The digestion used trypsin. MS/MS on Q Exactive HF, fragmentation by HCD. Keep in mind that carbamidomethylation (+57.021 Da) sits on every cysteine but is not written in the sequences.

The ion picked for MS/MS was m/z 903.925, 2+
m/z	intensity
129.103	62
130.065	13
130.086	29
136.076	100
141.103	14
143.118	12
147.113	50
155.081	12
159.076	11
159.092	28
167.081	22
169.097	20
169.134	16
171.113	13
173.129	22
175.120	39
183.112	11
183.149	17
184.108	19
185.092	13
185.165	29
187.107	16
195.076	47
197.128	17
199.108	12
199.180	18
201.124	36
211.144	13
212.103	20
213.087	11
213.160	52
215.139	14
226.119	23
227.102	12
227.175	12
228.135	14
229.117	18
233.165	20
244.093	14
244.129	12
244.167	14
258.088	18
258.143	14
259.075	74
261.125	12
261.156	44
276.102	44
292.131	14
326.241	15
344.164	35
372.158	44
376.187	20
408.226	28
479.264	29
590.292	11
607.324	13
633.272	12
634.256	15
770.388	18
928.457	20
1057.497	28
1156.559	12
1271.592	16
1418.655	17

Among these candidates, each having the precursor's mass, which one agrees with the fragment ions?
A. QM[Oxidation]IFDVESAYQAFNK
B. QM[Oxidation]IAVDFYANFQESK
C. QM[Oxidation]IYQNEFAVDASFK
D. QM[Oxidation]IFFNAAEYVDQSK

The peptide is QM[Oxidation]IFDVESAYQAFNK (A). Matched b and y ions per candidate: 12 for A, 3 for B, 3 for C and 4 for D.

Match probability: 99%
Assignments: 129.103 = y1-H2O, 130.086 = y1-NH3, 136.076 = imm Y, 147.113 = y1, 159.076 = internal-SA, 201.124 = internal-VE-CO, 212.103 = b2-CH4SO, 229.117 = internal-VE, 244.129 = y2-NH3, 258.088 = b2-H2O, 259.075 = b2-NH3, 261.156 = y2, 276.102 = b2, 292.131 = internal-YQ, 372.158 = b3-NH3, 376.187 = internal-IFD, 408.226 = y3, 479.264 = y4, 590.292 = y5-NH3, 607.324 = y5, 633.272 = b5-H2O, 634.256 = b5-NH3, 770.388 = y6, 928.457 = y8, 1057.497 = y9, 1156.559 = y10, 1271.592 = y11, 1418.655 = y12